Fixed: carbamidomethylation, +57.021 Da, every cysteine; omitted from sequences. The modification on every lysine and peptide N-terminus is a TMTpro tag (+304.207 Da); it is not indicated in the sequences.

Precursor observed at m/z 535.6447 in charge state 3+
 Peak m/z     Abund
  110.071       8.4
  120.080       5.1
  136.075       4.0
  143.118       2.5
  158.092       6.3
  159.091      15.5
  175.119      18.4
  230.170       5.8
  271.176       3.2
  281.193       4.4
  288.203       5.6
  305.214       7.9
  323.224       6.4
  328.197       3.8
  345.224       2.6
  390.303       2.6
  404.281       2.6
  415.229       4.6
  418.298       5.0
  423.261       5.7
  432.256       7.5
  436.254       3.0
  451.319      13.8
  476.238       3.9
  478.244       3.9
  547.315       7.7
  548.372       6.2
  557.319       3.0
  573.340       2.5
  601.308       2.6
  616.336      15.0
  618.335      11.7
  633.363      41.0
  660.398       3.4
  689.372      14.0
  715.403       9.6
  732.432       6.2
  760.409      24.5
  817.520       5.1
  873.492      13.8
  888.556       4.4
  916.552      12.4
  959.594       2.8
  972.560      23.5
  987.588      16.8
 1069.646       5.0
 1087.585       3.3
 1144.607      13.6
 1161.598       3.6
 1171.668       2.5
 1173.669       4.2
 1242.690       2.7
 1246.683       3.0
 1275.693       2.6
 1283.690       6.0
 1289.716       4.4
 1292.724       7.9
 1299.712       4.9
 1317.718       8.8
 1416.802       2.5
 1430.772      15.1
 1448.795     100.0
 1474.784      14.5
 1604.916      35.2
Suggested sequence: RGDVLAAWSGIR (0.99)
Mass error: +0.2 ppm | Matched intensity: 57% | Bond coverage: 11 of 11 | Precursor neutral mass: 1603.912 Da | Order taken from the database: none
Peaks accounted for: 158.092 is y1-NH3, 159.091 is imm. W, 175.119 is y1, 271.176 is y2-NH3, 288.203 is y2, 305.214 is tag ion, 328.197 is y3-NH3, 345.224 is y3, 415.229 is y4-NH3, 423.261 is b5++, 432.256 is y4, 601.308 is y5-NH3, 616.336 is b3-NH3, 618.335 is y5, 633.363 is b3, 689.372 is y6, 715.403 is b4-NH3, 732.432 is b4, 760.409 is y7, 873.492 is y8, 888.556 is a6, 916.552 is b6, 959.594 is a7, 972.560 is y9, 987.588 is b7, 1087.585 is y10, 1144.607 is y11, 1173.669 is b8, 1242.690 is b9-H2O, 1299.712 is b10-H2O, 1317.718 is b10, 1604.916 is precursor

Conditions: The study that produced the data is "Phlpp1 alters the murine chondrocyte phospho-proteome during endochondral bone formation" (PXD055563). The sample is from Mus musculus. Sample conditions: material: chondrocytes; extract: total protein (unenriched); fraction: 12. Digestion of the proteins employed trypsin. The measurements were made on Orbitrap Fusion Lumos.